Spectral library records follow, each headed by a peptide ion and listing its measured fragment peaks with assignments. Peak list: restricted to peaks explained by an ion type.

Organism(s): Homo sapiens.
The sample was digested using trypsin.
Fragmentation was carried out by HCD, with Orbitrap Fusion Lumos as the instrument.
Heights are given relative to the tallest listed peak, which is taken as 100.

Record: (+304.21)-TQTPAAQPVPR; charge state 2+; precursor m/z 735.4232
175.119 11 y1
240.134 6 int PAA
255.145 44 y2-NH3
272.171 29 y2
305.214 11 intact tag
368.193 14 int PAAQ
406.262 47 b1
451.265 7 y4-NH3
468.292 40 y4
506.327 6 a2
534.320 32 b2
564.314 6 int PAAQPV
596.353 9 y5
607.374 15 a3
635.368 79 b3
667.388 13 y6
726.418 24 precursor-H2O++
726.910 29 precursor-NH3++
803.458 17 b5
818.452 9 y8-NH3
835.478 100 y8
874.495 35 b6
936.525 35 y9
974.558 6 a7
1002.553 67 b7
1046.570 8 y10-H2O
1047.561 14 y10-NH3
1064.583 51 y10
1198.674 23 b9
Confidence in the match: 99%

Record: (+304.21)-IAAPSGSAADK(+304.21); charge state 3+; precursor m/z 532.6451
143.081 2 int AA
159.076 2 int SA
167.081 2 int PS-H2O
185.092 3 int PS
187.071 2 int AD
224.103 8 int PSG-H2O
242.113 2 int PSG
305.214 8 intact tag
329.145 3 int PSGS
390.303 2 a1
418.298 11 b1
451.320 92 y1
471.220 3 int PSGSAA
489.335 21 b2
518.783 2 y8++
548.336 2 y2-H2O
560.372 100 b3
566.346 53 y2
619.373 2 y3-H2O
637.384 45 y3
691.394 17 y4-NH3
708.421 9 y4
744.457 7 b5
795.453 2 y5
801.478 7 b6
852.476 2 y6
870.499 13 b7-H2O
888.510 5 b7
939.504 2 y7
Confidence in the match: 99%

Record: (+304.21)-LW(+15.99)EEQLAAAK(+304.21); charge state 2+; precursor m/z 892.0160
242.150 6 int QL
305.214 57 intact tag
390.303 34 a1
418.298 100 b1
451.319 87 y1
522.356 47 y2
576.366 4 y3-NH3
593.393 49 y3
620.371 17 b2
664.430 47 y4
674.363 12 y9-H2O++
721.419 5 a3
749.414 22 b3
777.514 23 y5
850.462 9 a4
878.455 30 b4
883.009 37 precursor-H2O++
888.548 5 y6-NH3
905.571 20 y6
978.518 12 a5
988.499 7 b5-H2O
1006.513 52 b5
1034.615 18 y7
1091.606 6 a6
1119.597 54 b6
1162.637 5 a7
1163.655 14 y8
1173.618 4 b7-NH3
1190.633 55 b7
1261.671 37 b8
1332.707 22 b9
1347.718 46 y9-H2O
1365.728 14 y9
Confidence in the match: 90%